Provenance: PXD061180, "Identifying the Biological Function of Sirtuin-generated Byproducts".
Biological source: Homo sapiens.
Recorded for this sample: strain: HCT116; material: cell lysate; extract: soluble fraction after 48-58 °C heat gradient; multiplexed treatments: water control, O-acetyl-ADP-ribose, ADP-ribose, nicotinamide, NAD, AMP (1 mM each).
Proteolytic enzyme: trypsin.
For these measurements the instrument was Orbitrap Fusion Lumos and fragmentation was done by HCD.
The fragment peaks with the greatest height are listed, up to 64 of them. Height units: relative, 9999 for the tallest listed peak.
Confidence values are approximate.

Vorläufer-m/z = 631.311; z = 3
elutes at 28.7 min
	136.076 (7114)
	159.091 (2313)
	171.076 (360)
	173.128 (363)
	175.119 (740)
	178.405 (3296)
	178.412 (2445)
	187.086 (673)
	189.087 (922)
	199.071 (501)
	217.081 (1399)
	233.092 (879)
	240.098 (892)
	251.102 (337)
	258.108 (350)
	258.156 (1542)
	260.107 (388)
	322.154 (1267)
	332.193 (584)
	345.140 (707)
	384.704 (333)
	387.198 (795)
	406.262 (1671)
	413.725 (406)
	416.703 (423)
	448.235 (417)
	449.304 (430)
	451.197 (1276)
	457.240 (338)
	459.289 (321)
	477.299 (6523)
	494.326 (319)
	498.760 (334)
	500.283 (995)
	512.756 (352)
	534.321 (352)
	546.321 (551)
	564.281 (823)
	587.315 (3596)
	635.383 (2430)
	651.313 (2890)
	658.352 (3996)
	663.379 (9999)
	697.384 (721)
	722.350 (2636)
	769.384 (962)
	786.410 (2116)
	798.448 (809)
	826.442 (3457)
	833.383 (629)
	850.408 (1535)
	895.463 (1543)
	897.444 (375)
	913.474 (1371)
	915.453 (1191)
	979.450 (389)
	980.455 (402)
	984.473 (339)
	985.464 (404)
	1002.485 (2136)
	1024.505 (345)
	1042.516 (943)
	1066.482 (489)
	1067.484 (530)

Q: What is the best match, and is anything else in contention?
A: (tmtpro)-TAWYSEQASLEM(ox)R
Confidence in the match: almost certain, 99%
Alternatives: none found

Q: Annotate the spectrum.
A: 136.076 = immonium Y | 159.091 = immonium W | 175.119 = y1 | 189.087 = internal-SE-28 | 199.071 = internal-SE-18 | 217.081 = internal-SE | 233.092 = internal-YS-18 | 240.098 = internal-EQ-18 | 251.102 = internal-YS | 258.108 = internal-EQ | 258.156 = y2-64 | 322.154 = y2 | 345.140 = internal-SEQ | 387.198 = y3-64 | 406.262 = b1 | 416.703 = y7-18^2 | 449.304 = a2 | 451.197 = y3 | 459.289 = b2-18 | 477.299 = b2 | 500.283 = y4-64 | 564.281 = y4 | 587.315 = y5-64 | 635.383 = a3 | 651.313 = y5 | 658.352 = y6-64 | 663.379 = b3 | 722.350 = y6 | 786.410 = y7-64 | 798.448 = a4 | 826.442 = b4 | 833.383 = y7-17 | 850.408 = y7 | 895.463 = b5-18 | 913.474 = b5 | 915.453 = y8-64 | 979.450 = y8 | 980.455 = y8+i | 1002.485 = y9-64 | 1024.505 = b6-18 | 1042.516 = b6 | 1066.482 = y9 | 1067.484 = y9+i

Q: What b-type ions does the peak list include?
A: b1, b2, b3, b4, b5 and b6.

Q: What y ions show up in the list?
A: y1, y2, y3, y4, y5, y6, y7, y8 and y9.